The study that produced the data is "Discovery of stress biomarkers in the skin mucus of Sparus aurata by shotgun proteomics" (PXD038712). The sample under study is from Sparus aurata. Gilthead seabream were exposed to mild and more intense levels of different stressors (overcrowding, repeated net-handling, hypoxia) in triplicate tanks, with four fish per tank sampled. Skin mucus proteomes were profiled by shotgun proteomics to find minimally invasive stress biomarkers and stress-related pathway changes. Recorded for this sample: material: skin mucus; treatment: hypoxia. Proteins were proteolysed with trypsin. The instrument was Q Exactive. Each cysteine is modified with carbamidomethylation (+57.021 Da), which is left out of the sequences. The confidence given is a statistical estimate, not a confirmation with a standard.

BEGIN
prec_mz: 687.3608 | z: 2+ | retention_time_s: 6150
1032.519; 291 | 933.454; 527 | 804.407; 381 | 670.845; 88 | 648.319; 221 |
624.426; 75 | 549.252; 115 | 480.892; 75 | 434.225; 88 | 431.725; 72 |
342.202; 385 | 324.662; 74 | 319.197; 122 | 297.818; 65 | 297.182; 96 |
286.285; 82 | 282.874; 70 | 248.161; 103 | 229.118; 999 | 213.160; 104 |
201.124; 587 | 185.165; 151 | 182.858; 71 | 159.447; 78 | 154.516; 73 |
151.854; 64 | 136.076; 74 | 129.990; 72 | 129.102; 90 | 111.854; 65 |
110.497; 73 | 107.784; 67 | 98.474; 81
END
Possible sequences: {"DLLVEGVVDDATK": "99%"}
Elemental formula: C59H100N14O23 | Monoisotopic mass: 1372.7086 Da | Intensity explained: 76% | Bond coverage: 9 of 12 | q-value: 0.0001 | Observed mass: 1372.707 Da | Order taken from the database: D1-L2, G6-V7, T12-K13
Peak labels:
248.161	y2
319.197	y3
434.225	y4
549.252	y5
648.319	y6
324.662	y6 2+
804.407	y8
933.454	y9
1032.519	y10
229.118	b2
342.202	b3
129.102	y1-H2O
201.124	a2
185.165	int LV-CO
213.160	int LV